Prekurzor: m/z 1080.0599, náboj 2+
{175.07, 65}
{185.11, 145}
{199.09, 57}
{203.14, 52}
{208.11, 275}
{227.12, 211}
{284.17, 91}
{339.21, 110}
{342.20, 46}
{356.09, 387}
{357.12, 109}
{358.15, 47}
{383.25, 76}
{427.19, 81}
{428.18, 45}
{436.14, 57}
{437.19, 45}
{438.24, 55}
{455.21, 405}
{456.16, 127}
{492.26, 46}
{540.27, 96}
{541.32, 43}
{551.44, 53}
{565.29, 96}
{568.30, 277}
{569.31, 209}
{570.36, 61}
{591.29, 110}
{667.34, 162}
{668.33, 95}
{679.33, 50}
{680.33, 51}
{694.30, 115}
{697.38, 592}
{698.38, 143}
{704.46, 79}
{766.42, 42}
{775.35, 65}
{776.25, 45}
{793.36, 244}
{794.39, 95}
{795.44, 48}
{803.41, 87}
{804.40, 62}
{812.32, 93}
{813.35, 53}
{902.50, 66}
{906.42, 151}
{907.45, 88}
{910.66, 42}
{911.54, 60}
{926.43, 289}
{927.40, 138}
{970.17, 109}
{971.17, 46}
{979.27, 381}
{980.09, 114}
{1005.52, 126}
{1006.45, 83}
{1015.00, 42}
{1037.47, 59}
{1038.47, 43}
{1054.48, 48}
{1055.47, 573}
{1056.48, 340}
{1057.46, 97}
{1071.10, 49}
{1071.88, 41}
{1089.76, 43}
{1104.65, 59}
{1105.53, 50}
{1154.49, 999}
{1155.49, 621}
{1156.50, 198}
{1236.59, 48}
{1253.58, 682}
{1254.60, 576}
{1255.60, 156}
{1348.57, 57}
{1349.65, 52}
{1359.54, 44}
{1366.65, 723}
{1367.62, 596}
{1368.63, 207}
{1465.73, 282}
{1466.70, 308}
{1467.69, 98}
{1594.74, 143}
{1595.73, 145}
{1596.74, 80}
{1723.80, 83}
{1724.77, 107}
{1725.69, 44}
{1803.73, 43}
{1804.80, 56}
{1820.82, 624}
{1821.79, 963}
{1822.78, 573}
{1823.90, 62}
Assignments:
mz,ion
1154.49,y10
1366.65,y12
1253.58,y11
1820.82,y16
1155.49,y10 iso1
1367.62,y12 iso1
697.38,y6
1254.60,y11 iso1
1055.47,y9
979.27,y17^2
1056.48,y9 iso1
1466.70,y13 iso1
926.43,y8
1465.73,y13
793.36,b7
569.31,y5
906.42,b8
1595.73,y14 iso1
185.11,y1
1594.74,y14
698.38,y6 iso1
927.40,y8 iso1
1005.52,b9
694.30,b6
339.21,b3
970.17,y17-H2O^2
1724.77,y15 iso1
565.29,b5
812.32,y7
284.17,y2
907.45,b8 iso1
1723.80,y15
1006.45,b9 iso1
383.25,y3
775.35,b7-H2O
175.07,a2
570.36,y5 iso1
1104.65,b10
1037.47,y9-H2O
1348.57,y12-H2O
436.14,b4
813.35,y7 iso1
203.14,b2
680.33,y6-NH3
1105.53,b10 iso1
679.33,y6-H2O
1071.10,p-H2O^2
1236.59,y11-NH3
Match: MAK(+8.01)PEEVLVVENDQGEVVR(+10.01), 0.99
Molecular formula: C79[13C]12H153N19[15N]6O32S
Monoisotopic mass: 2158.1059 Da
Error: -0.3 ppm
Intensity explained: 63%
Bond coverage: 16 of 18
From protein: Exportin-1 (XPO1, O14980)
Residues: 424-442
Neutral mass: 2158.105 Da
Order taken from the database: M1-A2, G15-E16

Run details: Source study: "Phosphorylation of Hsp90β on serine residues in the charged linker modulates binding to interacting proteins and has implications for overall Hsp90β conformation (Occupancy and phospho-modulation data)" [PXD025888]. The specimen is from Homo sapiens. MS used: Orbitrap Fusion. Expect fragment mass errors of up to 0.5 m/z.